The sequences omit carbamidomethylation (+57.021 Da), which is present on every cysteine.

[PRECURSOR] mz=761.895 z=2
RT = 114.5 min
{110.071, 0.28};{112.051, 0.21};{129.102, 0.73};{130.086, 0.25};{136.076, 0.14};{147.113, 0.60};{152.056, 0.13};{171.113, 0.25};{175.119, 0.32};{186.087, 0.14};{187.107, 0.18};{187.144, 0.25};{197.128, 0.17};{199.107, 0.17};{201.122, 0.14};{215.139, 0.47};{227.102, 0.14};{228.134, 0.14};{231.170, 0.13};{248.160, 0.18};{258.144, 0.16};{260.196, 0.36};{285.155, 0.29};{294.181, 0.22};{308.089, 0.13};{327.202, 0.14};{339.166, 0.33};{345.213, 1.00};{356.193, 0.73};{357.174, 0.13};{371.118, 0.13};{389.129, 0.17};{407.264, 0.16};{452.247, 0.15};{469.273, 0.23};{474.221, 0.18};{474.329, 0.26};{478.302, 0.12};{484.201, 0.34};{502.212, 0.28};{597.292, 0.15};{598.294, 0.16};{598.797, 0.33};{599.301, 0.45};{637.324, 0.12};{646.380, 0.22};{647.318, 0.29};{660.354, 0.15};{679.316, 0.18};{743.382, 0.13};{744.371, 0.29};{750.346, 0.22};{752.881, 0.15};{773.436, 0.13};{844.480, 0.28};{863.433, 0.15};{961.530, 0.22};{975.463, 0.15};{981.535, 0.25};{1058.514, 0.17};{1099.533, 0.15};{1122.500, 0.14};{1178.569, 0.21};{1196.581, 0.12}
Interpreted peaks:
y1+ +K	147.113
y2+ +T	248.160
y3+ +P	345.213
y6+ +LSD	660.354
y7+ +I	773.436
y8+ +A	844.480
y9+ +H	981.535
b3+ +EIN	357.174
b6+ +NAH	679.316
b7+ +A	750.346
b8+ +I	863.433
b11+ +LSD	1178.569
y1-H2O+	129.102
y1-NH3+	130.086
y3-H2O+	327.202
b3-H2O+	339.166
a2+	215.139
precursor-H2O++	752.881
imm H	110.071
Best candidate: EINNAHAILSDPTK [99%]
Molecular formula: C65H107N19O23
Theoretical neutral mass: 1521.7787 Da
Cleavages seen: 8 of 13
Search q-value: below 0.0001
Source protein: DnaJ homolog subfamily C member 5 (dnajc5ab, E7FF34)
Observed mass: 1521.775 Da

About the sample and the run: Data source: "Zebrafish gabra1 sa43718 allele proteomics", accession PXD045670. The sample comes from Danio rerio. The sample: material: whole brain homogenate. Protein cleavage by trypsin. Instrument of acquisition: Q Exactive.